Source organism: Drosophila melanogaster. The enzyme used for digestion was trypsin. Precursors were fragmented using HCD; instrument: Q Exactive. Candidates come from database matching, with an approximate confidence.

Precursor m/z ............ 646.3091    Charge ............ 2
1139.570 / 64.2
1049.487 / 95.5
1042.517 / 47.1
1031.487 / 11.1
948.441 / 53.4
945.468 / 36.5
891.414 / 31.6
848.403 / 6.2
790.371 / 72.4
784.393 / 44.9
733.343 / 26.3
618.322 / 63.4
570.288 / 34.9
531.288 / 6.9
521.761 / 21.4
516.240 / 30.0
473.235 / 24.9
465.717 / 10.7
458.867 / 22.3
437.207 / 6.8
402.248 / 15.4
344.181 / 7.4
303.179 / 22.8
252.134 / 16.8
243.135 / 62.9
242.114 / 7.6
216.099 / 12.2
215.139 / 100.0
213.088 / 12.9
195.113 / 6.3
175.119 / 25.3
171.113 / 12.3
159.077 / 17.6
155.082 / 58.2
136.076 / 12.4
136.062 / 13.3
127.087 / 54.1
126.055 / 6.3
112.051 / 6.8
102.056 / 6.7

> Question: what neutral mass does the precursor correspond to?
1290.604 Da, i.e. (m/z − 1.00728) × 2.

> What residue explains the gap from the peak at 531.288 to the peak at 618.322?
A residue mass of 87.032, that of serine (S), matches the observed gap of 87.034.

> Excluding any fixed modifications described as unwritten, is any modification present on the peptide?
No, nothing to report.

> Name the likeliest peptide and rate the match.
LETGTGDSEVQR - 0.99

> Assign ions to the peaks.
175.12 [y1], 303.18 [y2], 402.25 [y3], 531.29 [y4], 618.32 [y5], 733.34 [y6], 790.37 [y7], 891.41 [y8], 948.44 [y9], 1049.49 [y10], 243.14 [b2], 344.18 [b3], 437.21 [y8-H2O²⁺], 465.72 [y9-H2O²⁺], 1031.49 [y10-H2O], 516.24 [y10-H2O²⁺], 215.14 [a2], 159.08 [internal-TG], 216.10 [internal-GTG], 102.06 [immonium E]

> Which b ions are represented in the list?
b2 and b3.

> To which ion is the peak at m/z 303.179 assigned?
The peak at m/z 303.179 belongs to y2, i.e. the last 2 residues (QR), charge 1+.

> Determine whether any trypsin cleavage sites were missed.
Missed cleavages: none.

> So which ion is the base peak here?
The ion observed at m/z 215.139 is a2. It represents the first 2 residues (LE), charge 1+, minus CO.